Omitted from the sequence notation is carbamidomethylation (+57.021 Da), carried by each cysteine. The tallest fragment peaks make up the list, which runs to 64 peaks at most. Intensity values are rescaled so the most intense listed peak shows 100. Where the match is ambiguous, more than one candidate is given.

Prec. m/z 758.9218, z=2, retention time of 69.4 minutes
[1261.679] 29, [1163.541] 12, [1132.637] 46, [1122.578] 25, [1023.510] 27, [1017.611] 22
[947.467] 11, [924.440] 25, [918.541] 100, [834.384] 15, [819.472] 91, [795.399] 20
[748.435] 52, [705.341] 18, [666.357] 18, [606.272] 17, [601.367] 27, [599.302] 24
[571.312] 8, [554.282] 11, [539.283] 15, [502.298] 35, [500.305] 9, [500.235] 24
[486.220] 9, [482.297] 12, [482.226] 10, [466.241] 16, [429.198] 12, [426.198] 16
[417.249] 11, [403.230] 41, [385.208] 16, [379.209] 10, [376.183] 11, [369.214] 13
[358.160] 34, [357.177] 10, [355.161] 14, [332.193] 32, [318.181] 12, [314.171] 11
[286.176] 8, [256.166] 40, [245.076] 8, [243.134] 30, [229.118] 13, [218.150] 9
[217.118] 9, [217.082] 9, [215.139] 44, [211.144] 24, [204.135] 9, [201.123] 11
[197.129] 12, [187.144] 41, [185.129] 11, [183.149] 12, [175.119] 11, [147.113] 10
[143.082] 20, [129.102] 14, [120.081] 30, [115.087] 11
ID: AALEDVVAFVVANAK [firm, 99%]
Modified residues: none
Theoretical neutral mass: 1515.8297 Da
Error: -0.4 ppm
Share of listed intensity explained: 62%
Protein: 3-methylmercaptopropionyl-CoA dehydrogenase (H16_A0816, Q0KDF8)
Location: 496-510
Organism: Cupriavidus necator
Precursor neutral mass: 1515.829 Da
Peak identities: 115.087 = a2, 120.081 = Imm-F, 129.102 = y1-H2O, 143.082 = b2, 147.113 = y1, 185.129 = internal AL, 201.123 = y2-NH3, 217.082 = internal ED-CO, 218.150 = y2, 243.134 = internal LE, 245.076 = internal ED, 256.166 = b3, 314.171 = internal ALE, 318.181 = internal VAF, 332.193 = y3, 358.160 = internal LED, 385.208 = b4, 403.230 = y4, 417.249 = internal VVAF, 429.198 = internal ALED, 482.226 = b5-H2O, 500.235 = b5, 502.298 = y5, 571.312 = a6, 599.302 = b6, 601.367 = y6, 748.435 = y7, 819.472 = y8, 918.541 = y9, 1017.611 = y10, 1132.637 = y11, 1261.679 = y12
Probable co-eluting peptide: TLIDLVAESGISELEVTEGDGK [z=3] - 204.135 = y2, 215.139 = b2, 376.183 = y4, 606.272 = y6, 705.341 = y7, 834.384 = y8, 947.467 = y9, 1163.541 = y11

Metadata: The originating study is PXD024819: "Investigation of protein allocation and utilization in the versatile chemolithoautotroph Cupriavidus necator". The sample derives from Cupriavidus necator H16. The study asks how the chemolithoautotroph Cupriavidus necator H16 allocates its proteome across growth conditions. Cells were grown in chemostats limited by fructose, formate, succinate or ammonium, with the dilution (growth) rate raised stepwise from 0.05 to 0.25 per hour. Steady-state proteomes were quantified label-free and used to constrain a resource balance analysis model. Cleavage enzyme: trypsin. The instrument in this experiment was Q Exactive HF; ions were fragmented by HCD.